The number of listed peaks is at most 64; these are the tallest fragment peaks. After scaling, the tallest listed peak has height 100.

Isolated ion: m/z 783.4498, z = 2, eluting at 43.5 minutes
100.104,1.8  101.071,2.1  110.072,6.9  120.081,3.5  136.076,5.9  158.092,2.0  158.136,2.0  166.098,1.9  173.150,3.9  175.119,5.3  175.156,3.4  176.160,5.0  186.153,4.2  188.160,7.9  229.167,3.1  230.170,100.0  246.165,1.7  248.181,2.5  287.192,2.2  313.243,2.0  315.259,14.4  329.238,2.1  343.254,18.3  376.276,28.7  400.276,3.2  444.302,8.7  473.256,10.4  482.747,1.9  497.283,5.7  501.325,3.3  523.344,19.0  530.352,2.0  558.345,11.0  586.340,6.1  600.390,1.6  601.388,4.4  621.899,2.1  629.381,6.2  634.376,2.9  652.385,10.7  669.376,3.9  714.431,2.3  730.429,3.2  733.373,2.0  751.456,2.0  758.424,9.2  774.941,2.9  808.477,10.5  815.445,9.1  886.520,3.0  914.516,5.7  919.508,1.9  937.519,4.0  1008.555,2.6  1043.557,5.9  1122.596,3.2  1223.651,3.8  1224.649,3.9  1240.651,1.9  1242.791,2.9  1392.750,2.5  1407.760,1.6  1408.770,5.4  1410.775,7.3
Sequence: [+229.1629]-LTNAEGVEFK[+229.1629] [99%]
Precursor mass error: -1.0 ppm | Explained intensity: 70% | Bond coverage: 9 of 9 | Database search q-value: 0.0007 | Protein match: Signal recognition particle subunit SRP72 (Srp72, F8VQC1) | Location: 288-297
Marked peaks:
| m/z | ion |
|---|---|
| 376.276 | y1 |
| 523.344 | y2 |
| 652.385 | y3 |
| 751.456 | y4 |
| 808.477 | y5 |
| 937.519 | y6 |
| 1008.555 | y7 |
| 1122.596 | y8 |
| 1223.651 | y9 |
| 343.254 | b1 |
| 444.302 | b2 |
| 558.345 | b3 |
| 629.381 | b4 |
| 758.424 | b5 |
| 815.445 | b6 |
| 914.516 | b7 |
| 1043.557 | b8 |
| 634.376 | y3-18 |
| 919.508 | y6-18 |
| 315.259 | a1 |
| 530.352 | a3 |
| 601.388 | a4 |
| 730.429 | a5 |
| 886.520 | a7 |
| 774.941 | p-17^2+ |
| 120.081 | Imm-F |
| 230.170 | intact tag |
| 1224.649 | y9 isotope |

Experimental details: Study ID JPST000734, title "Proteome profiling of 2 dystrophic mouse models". Material from Mus musculus was analysed. Proteins were subjected to digestion with trypsin. Measured on Q Exactive (HCD).